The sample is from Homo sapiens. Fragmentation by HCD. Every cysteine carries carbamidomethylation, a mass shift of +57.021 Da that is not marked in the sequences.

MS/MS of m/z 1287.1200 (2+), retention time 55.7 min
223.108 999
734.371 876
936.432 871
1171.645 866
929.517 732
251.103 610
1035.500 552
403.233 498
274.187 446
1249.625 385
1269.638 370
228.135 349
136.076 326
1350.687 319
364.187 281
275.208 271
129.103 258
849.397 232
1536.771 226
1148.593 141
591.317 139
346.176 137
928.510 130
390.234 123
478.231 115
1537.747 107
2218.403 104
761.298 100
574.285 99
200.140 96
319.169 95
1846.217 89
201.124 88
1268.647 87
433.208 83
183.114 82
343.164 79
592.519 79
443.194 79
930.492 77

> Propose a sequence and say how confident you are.
SYLNLDTTEWTTLVSDSQEDKK
Certainty: firm
Competing matches: n/a

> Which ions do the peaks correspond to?
129.103 (y1-H2O), 136.076 (imm(Y)), 200.140 (LN-CO internal), 223.108 (a2), 228.135 (LN internal), 251.103 (b2), 275.208 (y2), 343.164 (NLD internal), 346.176 (b3-H2O), 364.187 (b3), 390.234 (y3), 478.231 (b4), 574.285 (b5-NH3), 591.317 (b5), 734.371 (y6), 849.397 (y7), 936.432 (y8), 1035.500 (y9), 1148.593 (y10), 1249.625 (y11), 1350.687 (y12), 1536.771 (y13)

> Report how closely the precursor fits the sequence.
The computed m/z is 1287.1163; the error is therefore +2.9 ppm.

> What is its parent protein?
Host cell factor 2 (HCFC2, Q9Y5Z7), residues 287 to 308.

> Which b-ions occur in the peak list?
b2, b3, b4 and b5.

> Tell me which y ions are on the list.
y2, y3, y6, y7, y8, y9, y10, y11, y12 and y13.